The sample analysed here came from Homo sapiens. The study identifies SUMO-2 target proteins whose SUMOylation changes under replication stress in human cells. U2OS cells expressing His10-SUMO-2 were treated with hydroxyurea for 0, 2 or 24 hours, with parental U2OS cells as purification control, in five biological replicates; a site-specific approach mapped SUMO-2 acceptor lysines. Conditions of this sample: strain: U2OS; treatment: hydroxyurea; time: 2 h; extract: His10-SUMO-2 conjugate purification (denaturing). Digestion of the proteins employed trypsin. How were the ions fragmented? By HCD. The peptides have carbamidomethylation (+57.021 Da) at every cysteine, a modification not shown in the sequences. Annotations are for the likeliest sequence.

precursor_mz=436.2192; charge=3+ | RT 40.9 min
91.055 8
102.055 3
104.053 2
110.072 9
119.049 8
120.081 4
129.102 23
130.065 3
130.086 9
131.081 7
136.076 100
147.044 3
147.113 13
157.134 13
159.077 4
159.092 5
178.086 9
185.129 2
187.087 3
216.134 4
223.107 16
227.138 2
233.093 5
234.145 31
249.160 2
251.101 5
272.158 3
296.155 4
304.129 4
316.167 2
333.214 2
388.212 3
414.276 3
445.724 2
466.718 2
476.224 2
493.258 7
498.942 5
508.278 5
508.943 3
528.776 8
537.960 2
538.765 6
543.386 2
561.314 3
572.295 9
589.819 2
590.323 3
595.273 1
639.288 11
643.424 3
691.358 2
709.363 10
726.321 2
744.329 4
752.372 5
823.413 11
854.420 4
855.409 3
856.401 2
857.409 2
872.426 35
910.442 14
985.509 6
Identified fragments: 136.076 immonium Y | 872.426 y7 | 234.145 y2 | 129.102 y1-H2O | 223.107 a2 | 157.134 internal AI-CO | 147.113 y1 | 709.363 y6 | 572.295 y10²⁺ | 130.086 y1-NH3 | 528.776 y9²⁺ | 493.258 y8²⁺ | 131.081 internal SA-CO | 985.509 y8 | 251.101 b2 | 233.093 b2-H2O | 216.134 y2-H2O | 304.129 b3-H2O | 120.081 immonium F | 159.077 internal SA | 854.420 y7-H2O | 272.158 internal SAI | 476.224 internal GRFD | 185.129 internal AI | 691.358 y6-H2O
Ranking:
  YSAIYGRFDSK | 99%
Modifications: none | Molecular formula: C60H87N15O18 | Calculated mass: 1305.6354 Da | Cleavages seen: 7 of 10